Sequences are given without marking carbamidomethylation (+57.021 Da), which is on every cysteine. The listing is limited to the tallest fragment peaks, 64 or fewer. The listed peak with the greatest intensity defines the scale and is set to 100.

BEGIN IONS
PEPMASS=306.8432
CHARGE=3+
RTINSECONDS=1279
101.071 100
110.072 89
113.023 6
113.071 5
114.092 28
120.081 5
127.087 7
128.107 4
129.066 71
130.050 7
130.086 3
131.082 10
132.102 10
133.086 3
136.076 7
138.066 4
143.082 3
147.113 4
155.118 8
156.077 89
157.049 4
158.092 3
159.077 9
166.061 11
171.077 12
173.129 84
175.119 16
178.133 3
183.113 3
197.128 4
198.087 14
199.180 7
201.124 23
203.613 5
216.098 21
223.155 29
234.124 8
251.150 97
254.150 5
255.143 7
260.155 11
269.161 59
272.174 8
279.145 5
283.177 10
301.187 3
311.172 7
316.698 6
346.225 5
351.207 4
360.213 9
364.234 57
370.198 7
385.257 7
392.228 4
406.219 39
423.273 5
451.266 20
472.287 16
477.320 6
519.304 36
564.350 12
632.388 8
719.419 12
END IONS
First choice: AGASIIHLH (firm, 99%)
Mods: none
Calculated monoisotopic mass: 917.5083 Da
Share of listed intensity explained: 75%
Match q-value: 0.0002
Precursor neutral mass: 917.508 Da
Cleavage: one end was not made by the enzyme
Residues the ladder does not order: A1-G2
Peak identities: 101.071: a(2) | 251.150: y(2)-H2O | 110.072: imm H | 156.077: y(1) | 173.129: int(SI-CO) | 129.066: b(2) | 269.161: y(2) | 364.234: int(IIH) | 406.219: y(3) | 519.304: y(4) | 201.124: int(SI) | 216.098: int(GAS) | 451.266: int(SIIH) | 198.087: int(GAS-H2O) | 719.419: y(6) | 260.155: y(4)++ | 131.082: int(AS-CO) | 360.213: y(6)++ | 159.077: int(AS) | 632.388: y(5) | 316.698: y(5)++ | 477.320: int(IIHL) | 203.613: y(3)++ | 138.066: y(1)-H2O | 351.207: y(6)-H2O++ | 183.113: int(SI-H2O)

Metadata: The proteins underwent trypsin digestion. Instrument = Q Exactive HF; fragmentation = HCD.